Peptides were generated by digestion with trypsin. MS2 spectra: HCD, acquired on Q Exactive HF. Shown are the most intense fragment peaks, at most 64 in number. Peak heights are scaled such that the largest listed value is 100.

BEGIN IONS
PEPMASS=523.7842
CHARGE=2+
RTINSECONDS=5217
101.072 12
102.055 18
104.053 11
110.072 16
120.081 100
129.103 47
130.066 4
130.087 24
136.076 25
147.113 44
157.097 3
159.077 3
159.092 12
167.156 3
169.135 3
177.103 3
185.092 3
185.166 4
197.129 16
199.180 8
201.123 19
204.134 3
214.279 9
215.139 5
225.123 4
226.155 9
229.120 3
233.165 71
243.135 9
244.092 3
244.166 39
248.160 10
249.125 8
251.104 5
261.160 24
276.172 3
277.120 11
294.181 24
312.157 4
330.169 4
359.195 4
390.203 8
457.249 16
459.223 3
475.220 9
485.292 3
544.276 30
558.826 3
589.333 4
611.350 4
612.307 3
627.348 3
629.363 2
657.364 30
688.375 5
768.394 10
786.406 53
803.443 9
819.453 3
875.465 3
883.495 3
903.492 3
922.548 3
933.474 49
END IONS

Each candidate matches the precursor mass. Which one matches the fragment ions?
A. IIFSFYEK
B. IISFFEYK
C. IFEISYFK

Candidate C. b and y ions that find a matching peak: 2 for A, 2 for B and 9 for C.

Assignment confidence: 0.99
Explained peaks:
102.06 → immonium E
120.08 → immonium F
129.10 → y1-H2O
130.09 → y1-NH3
136.08 → immonium Y
147.11 → y1
201.12 → int IS
215.14 → int EI-CO
225.12 → int EI-H2O
233.17 → a2
243.14 → int EI
249.13 → int FE-CO
251.10 → int SY
261.16 → b2
276.17 → y2-H2O
277.12 → int FE
294.18 → y2
312.16 → int EIS-H2O
330.17 → int EIS
390.20 → b3
457.25 → y3
544.28 → y4
657.36 → y5
768.39 → y6-H2O
786.41 → y6
933.47 → y7